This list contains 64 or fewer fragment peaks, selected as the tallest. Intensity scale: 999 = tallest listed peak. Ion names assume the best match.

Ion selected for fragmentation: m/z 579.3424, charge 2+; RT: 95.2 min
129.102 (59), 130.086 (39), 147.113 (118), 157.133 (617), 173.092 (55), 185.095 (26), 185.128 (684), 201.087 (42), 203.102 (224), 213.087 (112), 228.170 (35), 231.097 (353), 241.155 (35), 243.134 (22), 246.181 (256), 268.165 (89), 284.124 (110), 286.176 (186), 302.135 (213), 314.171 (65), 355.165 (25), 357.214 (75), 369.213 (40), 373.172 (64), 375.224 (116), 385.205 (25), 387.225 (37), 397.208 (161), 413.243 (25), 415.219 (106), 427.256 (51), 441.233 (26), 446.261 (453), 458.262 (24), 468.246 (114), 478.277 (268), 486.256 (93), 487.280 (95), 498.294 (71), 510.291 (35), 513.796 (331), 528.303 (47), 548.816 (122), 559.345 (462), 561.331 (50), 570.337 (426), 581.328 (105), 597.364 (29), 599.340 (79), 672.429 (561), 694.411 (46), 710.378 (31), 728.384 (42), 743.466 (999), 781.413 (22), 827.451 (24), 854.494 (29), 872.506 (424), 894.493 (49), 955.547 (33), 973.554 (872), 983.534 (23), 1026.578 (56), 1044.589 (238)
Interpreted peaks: 147.113 y1 | 246.181 y2 | 375.224 y3 | 446.261 y4 | 559.345 y5 | 672.429 y6 | 743.466 y7 | 872.506 y8 | 973.554 y9 | 487.280 y9(2+) | 1044.589 y10 | 185.128 b2 | 286.176 b3 | 415.219 b4 | 486.256 b5 | 599.340 b6 | 129.102 y1-H2O | 130.086 y1-NH3 | 228.170 y2-H2O | 357.214 y3-H2O | 854.494 y8-H2O | 955.547 y9-H2O | 478.277 y9-H2O(2+) | 1026.578 y10-H2O | 513.796 y10-H2O(2+) | 268.165 b3-H2O | 397.208 b4-H2O | 468.246 b5-H2O | 581.328 b6-H2O | 694.411 b7-H2O | 894.493 b9-H2O | 157.133 a2 | 387.225 a4 | 458.262 a5 | 570.337 precursor-H2O(2+) | 173.092 int AT | 201.087 int EA | 203.102 int TE-CO | 213.087 int TE-H2O | 231.097 int TE | 284.124 int ATE-H2O | 302.135 int ATE | 314.171 int EAL | 373.172 int ATEA | 427.256 int EALI
Top hit: LATEALIAEVK (almost certain, 99%)
PTMs: none
Molecular formula: C52H92N12O17
Explained intensity: 93%
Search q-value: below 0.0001
Observed mass: 1156.670 Da

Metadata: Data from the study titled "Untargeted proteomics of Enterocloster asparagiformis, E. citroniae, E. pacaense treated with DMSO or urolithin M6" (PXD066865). Sample details: material: cell lysate; treatment: vehicle (DMSO); time: 4 h. The peptides result from digestion with trypsin. Spectra were acquired on Orbitrap Fusion.